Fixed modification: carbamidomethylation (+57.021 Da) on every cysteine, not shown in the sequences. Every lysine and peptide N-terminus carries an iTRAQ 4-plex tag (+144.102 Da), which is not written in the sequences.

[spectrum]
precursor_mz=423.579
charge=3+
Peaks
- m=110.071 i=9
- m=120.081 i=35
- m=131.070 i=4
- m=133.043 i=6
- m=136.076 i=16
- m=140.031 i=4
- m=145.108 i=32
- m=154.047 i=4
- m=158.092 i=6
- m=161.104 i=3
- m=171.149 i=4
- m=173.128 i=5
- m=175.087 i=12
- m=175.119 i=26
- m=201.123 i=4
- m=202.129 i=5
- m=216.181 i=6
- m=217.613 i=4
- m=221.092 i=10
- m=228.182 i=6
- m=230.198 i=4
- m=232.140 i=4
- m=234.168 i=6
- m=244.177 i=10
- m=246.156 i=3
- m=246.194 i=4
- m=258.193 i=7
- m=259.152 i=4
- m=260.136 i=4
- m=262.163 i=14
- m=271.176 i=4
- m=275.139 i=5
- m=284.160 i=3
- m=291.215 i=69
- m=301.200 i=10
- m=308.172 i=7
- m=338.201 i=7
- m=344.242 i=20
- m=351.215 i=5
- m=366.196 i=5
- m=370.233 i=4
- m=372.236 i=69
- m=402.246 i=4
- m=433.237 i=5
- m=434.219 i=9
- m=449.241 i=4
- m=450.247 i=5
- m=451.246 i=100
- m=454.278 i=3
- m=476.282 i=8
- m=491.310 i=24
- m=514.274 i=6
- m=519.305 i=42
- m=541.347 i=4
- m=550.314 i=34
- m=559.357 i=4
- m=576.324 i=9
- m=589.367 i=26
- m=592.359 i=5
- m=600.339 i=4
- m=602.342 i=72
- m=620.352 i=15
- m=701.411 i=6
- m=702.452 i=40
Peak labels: [(120.081, "immonium F"), (133.043, "immonium C(cam)"), (145.108, "intact tag"), (173.128, "internal TV-CO"), (201.123, "internal TV"), (216.181, "a1+"), (217.613, "y2-NH3++"), (244.177, "b1+"), (291.215, "y1+"), (301.200, "b2+"), (344.242, "a3+"), (372.236, "b3+"), (433.237, "y2-H2O+"), (434.219, "y2-NH3+"), (451.246, "y2+"), (491.310, "a4+"), (519.305, "b4+"), (550.314, "y3+"), (592.359, "a5+"), (602.342, "b5-H2O+"), (620.352, "b5+"), (701.411, "b6-H2O+")]
Top hit: VGAFTVVCK (99%)
Mods: only the fixed ones
Formula: C52[13C]6H97N13[15N]2O14S
Calculated mass: 1267.7202 Da
Intensity explained: 65%
Cleavages seen: 8 of 8
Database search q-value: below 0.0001
From protein: Aspartate aminotransferase, mitochondrial (Got2, P05202)
Species: Mus musculus
Order taken from the database: none

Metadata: organism=Mus musculus. Conditions of this sample: material: sperm; itraq mix: Cmtm4 knockout and wild type. Enzymatic digestion was performed using trypsin. The measurements were made on Q Exactive.